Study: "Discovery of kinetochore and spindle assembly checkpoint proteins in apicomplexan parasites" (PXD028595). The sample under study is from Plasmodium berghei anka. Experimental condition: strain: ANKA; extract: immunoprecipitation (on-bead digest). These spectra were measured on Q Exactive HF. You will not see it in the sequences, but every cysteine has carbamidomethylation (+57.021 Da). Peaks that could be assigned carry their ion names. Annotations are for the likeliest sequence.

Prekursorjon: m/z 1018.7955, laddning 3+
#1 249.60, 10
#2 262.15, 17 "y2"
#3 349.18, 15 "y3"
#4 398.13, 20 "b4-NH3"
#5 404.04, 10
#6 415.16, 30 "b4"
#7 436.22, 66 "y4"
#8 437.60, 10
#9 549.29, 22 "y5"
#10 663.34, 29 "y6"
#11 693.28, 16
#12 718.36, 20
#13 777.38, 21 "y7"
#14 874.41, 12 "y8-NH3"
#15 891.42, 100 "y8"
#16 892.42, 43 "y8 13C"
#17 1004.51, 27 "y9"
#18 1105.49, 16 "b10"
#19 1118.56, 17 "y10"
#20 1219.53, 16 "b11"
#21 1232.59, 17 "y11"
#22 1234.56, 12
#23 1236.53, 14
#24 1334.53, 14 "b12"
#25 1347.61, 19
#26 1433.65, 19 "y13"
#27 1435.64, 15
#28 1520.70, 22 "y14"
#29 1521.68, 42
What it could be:
1. NANDIGKYNDNN(deam)SISSNNNINNNLSSSR (45%)
2. NANDIGKYNDNNSISSN(deam)NNINNNLSSSR (35%)
3. NANDIGKYNDN(deam)NSISSNNNINNNLSSSR (10%)
4. NANDIGKYNDNNSISSNN(deam)NINNNLSSSR (5%)
Too few site-determining ions to place the modification firmly.
Neutral mass: 3053.365 Da